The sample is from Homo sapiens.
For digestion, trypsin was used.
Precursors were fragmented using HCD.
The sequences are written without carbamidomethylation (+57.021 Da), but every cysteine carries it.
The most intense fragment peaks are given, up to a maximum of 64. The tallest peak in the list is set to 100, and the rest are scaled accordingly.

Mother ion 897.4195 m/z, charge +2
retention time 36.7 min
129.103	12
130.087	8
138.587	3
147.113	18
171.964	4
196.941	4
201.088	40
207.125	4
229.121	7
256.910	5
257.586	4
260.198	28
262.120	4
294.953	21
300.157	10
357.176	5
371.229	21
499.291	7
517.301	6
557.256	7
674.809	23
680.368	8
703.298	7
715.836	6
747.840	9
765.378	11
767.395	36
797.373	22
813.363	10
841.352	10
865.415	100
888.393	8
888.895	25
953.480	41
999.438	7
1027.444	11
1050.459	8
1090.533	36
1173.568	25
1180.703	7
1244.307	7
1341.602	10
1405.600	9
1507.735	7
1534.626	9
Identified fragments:
147.113,y1 +K
260.198,y2 +L
517.301,y4 +QE
680.368,y5 +Y
767.395,y6 +S
953.480,y7 +W
1090.533,y8 +H
747.840,y11++ +EQM[+15.9949]
797.373,y12++ +V
201.088,b2 +AE
300.157,b3 +V
557.256,b5 +EQ
841.352,b7 +M[+15.9949]H
1027.444,b8 +W
1405.600,b11 +SYQ
703.298,b11++
1534.626,b12 +E
129.103,y1-H2O
130.087,y1-NH3
371.229,y3-H2O
499.291,y4-H2O
1173.568,y9-CH4SO
674.809,y10-NH3++
715.836,y11-CH4SO++
765.378,y12-CH4SO++
813.363,a7
999.438,a8
865.415,precursor-CH4SO++
888.895,precursor-NH3++
229.121,int(EV)
357.176,int(VEQ)
Hits:
#1 AEVEQM[+15.9949]HWSYQELK (prob. 99%)
Precursor mass error: +8.6 ppm | Source protein: Centrosomal protein of 72 kDa (CEP72, Q9P209) | Organism: Homo sapiens